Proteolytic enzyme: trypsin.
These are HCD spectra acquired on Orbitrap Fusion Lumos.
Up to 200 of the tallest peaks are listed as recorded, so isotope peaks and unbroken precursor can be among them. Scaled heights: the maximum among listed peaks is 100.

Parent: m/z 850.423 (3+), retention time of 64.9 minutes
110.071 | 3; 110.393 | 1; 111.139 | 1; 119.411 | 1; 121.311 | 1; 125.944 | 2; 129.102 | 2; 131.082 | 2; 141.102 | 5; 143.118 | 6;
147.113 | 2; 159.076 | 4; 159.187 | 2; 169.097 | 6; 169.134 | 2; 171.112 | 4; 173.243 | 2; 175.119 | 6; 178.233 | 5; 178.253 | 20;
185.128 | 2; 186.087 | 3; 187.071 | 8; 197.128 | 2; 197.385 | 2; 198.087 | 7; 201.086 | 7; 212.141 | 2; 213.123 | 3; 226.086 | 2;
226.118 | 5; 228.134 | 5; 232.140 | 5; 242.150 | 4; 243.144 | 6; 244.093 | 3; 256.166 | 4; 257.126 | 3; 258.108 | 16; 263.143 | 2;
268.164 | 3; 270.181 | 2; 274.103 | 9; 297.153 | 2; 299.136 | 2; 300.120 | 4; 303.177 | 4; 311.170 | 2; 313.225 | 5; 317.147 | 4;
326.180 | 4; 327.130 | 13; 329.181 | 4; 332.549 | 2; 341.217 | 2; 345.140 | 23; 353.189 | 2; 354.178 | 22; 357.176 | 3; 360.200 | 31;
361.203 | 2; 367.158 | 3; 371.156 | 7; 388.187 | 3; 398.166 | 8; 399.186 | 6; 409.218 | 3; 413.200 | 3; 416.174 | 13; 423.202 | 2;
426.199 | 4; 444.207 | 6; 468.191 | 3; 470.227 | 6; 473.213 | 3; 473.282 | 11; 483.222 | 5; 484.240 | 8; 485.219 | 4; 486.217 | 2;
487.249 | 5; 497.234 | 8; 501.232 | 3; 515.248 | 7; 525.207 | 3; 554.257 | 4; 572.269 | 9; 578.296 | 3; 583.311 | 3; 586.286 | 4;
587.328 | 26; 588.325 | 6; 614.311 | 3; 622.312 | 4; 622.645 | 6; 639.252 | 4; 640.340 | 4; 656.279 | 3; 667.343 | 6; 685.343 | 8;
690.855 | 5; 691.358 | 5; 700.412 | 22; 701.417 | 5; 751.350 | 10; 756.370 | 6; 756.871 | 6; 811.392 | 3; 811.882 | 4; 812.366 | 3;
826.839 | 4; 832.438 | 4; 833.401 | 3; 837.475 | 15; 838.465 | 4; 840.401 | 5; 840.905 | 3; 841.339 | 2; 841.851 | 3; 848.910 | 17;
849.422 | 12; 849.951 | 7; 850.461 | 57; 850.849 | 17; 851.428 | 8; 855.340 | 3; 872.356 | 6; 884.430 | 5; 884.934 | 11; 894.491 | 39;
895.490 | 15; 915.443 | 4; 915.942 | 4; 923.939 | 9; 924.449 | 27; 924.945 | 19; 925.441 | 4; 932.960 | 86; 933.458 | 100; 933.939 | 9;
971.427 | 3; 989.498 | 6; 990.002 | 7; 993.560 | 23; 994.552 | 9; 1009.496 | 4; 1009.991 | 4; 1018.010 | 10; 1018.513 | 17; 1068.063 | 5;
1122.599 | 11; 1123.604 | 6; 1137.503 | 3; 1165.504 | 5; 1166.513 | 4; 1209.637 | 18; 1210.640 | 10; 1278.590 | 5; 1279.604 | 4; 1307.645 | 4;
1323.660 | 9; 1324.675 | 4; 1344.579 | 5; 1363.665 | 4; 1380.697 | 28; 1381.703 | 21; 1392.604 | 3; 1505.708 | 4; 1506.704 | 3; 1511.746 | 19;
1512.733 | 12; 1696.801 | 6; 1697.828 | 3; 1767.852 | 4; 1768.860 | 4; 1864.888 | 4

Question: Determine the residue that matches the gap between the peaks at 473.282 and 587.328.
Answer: The gap is 114.046, which matches asparagine (N), residue mass 114.043.

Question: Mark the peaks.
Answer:
110.07,imm. H
131.08,a2
141.10,internal PA-28
143.12,internal AV-28
159.08,b2
169.10,internal PA
171.11,internal AV
175.12,y1
186.09,internal GQ
187.07,internal GE
198.09,b3-18
201.09,internal EA
226.12,internal PAG
228.13,internal LN
232.14,y2
242.15,internal IGA
257.13,internal AGQ
258.11,internal GEA
268.16,internal GLP
270.18,internal VGL
274.10,internal SGE
303.18,y3
317.15,a4
327.13,b4-18
341.22,internal LNI
345.14,b4
354.18,internal PAGQ
357.18,internal GEAV
360.20,y4
361.20,y4 M+1
398.17,b5-18
416.17,b5
423.20,internal EVGH
473.28,y5
485.22,internal PAGQM
487.25,a6
497.23,b6-18
515.25,b6
554.26,b7-18
572.27,b7
587.33,y6
667.34,b8-18
685.34,b8
690.86,y14^2
691.36,y14^2 M+1
700.41,y7
701.42,y7 M+1
756.37,y15^2
756.87,y15^2 M+1
811.39,y16-18^2
811.88,y16-17^2
837.48,y8
840.40,y17-17^2
840.91,y17-17^2 M+1
884.43,y18^2
884.93,y18^2 M+1
894.49,y9
895.49,y9 M+1
923.94,y19-18^2
924.45,y19-17^2
924.95,y19-17^2 M+1
925.44,y19-17^2 M+2
932.96,y19^2
933.46,y19^2 M+1
989.50,y20^2
990.00,y20^2 M+1
993.56,y10
1009.50,y21-17^2
1009.99,y21-17^2 M+1
1018.01,y21^2
1018.51,y21^2 M+1
1122.60,y11
1123.60,y11 M+1
1209.64,y12
1210.64,y12 M+1
1323.66,y13
1324.68,y13 M+1
1363.67,y14-17
1380.70,y14
1381.70,y14 M+1
1511.75,y15
1696.80,y17
1767.85,y18
1768.86,y18 M+1
1864.89,y19

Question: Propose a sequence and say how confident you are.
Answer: ASGEAVGLPAGQMGNSEVGHLNIGAGR - secure